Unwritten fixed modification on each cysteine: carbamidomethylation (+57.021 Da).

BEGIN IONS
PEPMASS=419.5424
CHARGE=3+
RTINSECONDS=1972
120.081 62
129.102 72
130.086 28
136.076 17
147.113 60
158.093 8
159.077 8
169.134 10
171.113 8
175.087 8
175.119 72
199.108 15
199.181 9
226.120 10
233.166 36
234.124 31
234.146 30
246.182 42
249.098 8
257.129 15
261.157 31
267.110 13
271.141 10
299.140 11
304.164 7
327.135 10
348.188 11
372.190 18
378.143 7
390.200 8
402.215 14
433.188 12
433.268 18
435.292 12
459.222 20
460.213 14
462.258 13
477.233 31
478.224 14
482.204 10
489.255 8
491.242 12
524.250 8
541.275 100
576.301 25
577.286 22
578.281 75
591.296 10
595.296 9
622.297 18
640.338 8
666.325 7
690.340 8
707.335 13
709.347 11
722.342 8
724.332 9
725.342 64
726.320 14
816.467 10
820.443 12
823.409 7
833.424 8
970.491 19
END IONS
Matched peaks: 129.10 -> y1-H2O; 130.09 -> y1-NH3; 147.11 -> y1; 159.08 -> b2; 246.18 -> y2; 462.26 -> y4; 477.23 -> y8-NH3 2+; 591.30 -> y5; 666.33 -> b6; 833.42 -> y7; 970.49 -> y8
Top hit: ASQHELETDVK
Reliability: 0.99
Modified residues: none; Precursor mass error: +0.7 ppm; Intensity explained: 23%; Backbone bonds with an ion: 7 of 10; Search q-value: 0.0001; Source protein: Tektin (g.23911, A0A1B6GN08); Location: 265-275; Measured neutral mass: 1255.605 Da

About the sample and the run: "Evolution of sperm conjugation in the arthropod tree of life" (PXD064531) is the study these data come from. The sample: organism: Cuerna striata; material: spermatostyles (pooled from several males); extract: SDS-PAGE gel slice, in-gel tryptic digest; fraction: gel slice 2. Digested with trypsin. The spectra were recorded on Orbitrap Fusion Lumos.